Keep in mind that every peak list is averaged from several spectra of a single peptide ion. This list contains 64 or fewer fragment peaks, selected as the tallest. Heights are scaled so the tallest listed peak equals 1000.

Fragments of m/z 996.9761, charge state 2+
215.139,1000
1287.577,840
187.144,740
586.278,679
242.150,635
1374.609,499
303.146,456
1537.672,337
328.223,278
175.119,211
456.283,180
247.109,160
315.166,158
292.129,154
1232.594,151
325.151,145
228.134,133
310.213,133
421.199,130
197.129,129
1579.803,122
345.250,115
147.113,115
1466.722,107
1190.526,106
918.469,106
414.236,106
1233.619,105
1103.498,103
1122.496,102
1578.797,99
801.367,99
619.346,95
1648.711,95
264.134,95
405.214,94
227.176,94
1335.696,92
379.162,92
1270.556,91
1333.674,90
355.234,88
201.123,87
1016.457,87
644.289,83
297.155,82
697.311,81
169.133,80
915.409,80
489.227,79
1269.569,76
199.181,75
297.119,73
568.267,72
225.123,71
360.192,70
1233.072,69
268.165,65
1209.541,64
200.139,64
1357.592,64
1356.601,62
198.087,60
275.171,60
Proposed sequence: TLLQYSPSSTNSQPWHF (confidence 99%)
Modified residues: none
Molecular formula: C91H129N23O28
Intensity explained: 73%
Source protein: Oxygen-insensitive NAD(P)H nitroreductase (nfsB, P38489)
Stretches of unproven order: T1-L2, S12-Q13, H16-F17
Annotated peaks:
m/z 215.139: b2
m/z 1287.577: y11
m/z 187.144: a2
m/z 586.278: y4
m/z 242.150: int(LQ)
m/z 1374.609: y12
m/z 303.146: y2
m/z 1537.672: y13
m/z 328.223: b3
m/z 456.283: b4
m/z 292.129: int(QY)
m/z 310.213: b3-H2O
m/z 421.199: int(PWH)
m/z 197.129: b2-H2O
m/z 1190.526: y10
m/z 1103.498: y9
m/z 801.367: y6
m/z 619.346: b5
m/z 1648.711: y14-NH3
m/z 264.134: int(QY-CO)
m/z 405.214: int(LQY)
m/z 227.176: int(LL)
m/z 379.162: int(QYS)
m/z 1270.556: y11-NH3
m/z 355.234: int(LLQ)
m/z 1016.457: y8
m/z 644.289: y11++
m/z 697.311: y5-NH3
m/z 915.409: y7
m/z 489.227: y3
m/z 1269.569: y11-H2O
m/z 199.181: int(LL-CO)
m/z 568.267: y4-H2O
m/z 1357.592: y12-NH3
m/z 1356.601: y12-H2O

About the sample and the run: Origin (species): Escherichia coli. Peptides were fragmented with HCD.